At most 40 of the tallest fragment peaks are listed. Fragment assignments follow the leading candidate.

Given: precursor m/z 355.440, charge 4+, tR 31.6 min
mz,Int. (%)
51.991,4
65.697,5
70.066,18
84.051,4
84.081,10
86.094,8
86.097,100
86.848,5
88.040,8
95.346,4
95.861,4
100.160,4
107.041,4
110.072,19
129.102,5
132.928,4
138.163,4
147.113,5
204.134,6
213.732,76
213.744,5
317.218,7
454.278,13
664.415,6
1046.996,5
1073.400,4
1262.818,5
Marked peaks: imm. P = 70.07, imm. K-NH3 = 84.08, imm. L/I = 86.10, imm. D = 88.04, imm. H = 110.07, y1-H2O = 129.10, y1 = 147.11, y2 = 204.13, y3 = 317.22, y4 = 454.28, y6 = 664.42
First choice: LDNSHSTPLHLGK [probable]
Formula: C61H99N19O20
Calculated mass: 1417.7314 Da
Cleavages seen: 5 of 12
Source protein: Glycogen debranching enzyme (CNAG_04879, J9VS96)
Protein positions: 608-620
Taxon: Cryptococcus neoformans

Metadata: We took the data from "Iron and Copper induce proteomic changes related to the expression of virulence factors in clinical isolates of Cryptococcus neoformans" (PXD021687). Sampled organism(s): Cryptococcus neoformans VNI. The sample: strain: clinical isolate 2807 (VNI); material: cytoplasmic protein extract of yeast cells; medium: minimal medium. Protease for the digest: trypsin. Which instrument? Q Exactive HF.